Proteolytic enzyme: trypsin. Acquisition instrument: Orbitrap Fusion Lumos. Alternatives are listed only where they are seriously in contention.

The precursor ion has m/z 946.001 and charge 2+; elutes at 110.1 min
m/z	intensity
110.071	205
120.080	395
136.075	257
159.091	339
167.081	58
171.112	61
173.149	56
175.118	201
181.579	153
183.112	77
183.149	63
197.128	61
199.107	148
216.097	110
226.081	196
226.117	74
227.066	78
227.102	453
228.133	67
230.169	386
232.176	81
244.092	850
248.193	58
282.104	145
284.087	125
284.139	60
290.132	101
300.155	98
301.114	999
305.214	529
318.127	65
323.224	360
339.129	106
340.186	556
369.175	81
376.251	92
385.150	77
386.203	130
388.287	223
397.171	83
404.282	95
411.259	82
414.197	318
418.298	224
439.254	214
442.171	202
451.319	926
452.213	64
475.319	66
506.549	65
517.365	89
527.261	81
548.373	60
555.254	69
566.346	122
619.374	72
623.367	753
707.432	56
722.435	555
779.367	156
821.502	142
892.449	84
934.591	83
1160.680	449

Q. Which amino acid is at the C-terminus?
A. Lysine, symbol K.

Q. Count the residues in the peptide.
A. Length: 14 residues.

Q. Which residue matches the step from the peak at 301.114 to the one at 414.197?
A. A residue mass of 113.084, that of leucine or isoleucine (L/I), matches the observed gap of 113.083.

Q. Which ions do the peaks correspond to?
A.
y1 451.319
y2 566.346
y3 623.367
y4 722.435
y5 821.502
y6 934.591
y8 1160.680
b2 244.092
b3 301.114
b4 414.197
b2-H2O 226.081
b2-NH3 227.066
b3-NH3 284.087
b4-NH3 397.171
a2 216.097
a4 386.203
int. GL 171.112
int. PE-CO 199.107
int. PE 227.102
int. WP 284.139
int. MW-CO 290.132
int. EGL 300.155
int. MW 318.127
int. PEL 340.186
int. PELV 439.254
W immonium 159.091
cleaved tag 305.214

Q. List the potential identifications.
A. NEGLMWPELVVGDK[+304.2071]
Match probability: 99%

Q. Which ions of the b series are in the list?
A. b2, b3 and b4.

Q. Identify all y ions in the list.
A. y1, y2, y3, y4, y5, y6 and y8.

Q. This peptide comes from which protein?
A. NudC domain-containing protein 1 (Nudcd1, Q6PIP5), residues 351 to 364.

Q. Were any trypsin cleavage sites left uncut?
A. It has none.